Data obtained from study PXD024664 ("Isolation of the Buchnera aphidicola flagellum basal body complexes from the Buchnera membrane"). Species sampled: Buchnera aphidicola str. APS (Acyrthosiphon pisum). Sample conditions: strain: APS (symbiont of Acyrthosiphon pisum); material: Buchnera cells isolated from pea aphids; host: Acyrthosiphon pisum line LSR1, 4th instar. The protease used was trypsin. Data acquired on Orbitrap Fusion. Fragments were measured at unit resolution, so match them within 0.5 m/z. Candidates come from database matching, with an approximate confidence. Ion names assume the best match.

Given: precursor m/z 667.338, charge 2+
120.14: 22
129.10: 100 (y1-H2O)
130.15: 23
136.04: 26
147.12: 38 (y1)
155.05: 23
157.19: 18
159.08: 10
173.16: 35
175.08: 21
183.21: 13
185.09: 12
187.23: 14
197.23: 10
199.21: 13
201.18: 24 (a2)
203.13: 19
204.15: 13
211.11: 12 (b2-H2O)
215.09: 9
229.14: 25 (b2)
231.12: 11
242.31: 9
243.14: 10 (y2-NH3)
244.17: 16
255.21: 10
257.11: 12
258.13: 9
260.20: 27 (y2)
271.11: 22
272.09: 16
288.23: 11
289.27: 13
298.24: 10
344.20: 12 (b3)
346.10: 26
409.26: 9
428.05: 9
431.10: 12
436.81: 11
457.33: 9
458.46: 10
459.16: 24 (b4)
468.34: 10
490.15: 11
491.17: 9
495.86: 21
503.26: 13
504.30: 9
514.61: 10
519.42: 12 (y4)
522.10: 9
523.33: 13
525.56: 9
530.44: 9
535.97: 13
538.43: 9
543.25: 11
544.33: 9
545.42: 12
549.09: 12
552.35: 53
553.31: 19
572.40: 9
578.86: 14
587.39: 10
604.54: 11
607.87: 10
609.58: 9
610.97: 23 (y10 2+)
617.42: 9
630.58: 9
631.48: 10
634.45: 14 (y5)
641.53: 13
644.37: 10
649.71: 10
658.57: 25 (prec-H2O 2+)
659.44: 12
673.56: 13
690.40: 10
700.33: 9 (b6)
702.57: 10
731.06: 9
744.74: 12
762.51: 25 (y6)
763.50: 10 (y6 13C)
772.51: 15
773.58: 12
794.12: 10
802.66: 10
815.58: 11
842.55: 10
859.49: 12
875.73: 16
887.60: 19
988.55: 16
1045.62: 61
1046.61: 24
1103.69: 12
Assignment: LDDDIKDMQLK
Reliability: confident
Mods: none
Formula: C56H96N14O21S
Bonds covered: 9 of 10
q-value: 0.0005
Source protein: Outer membrane protein A (ompA, P57414)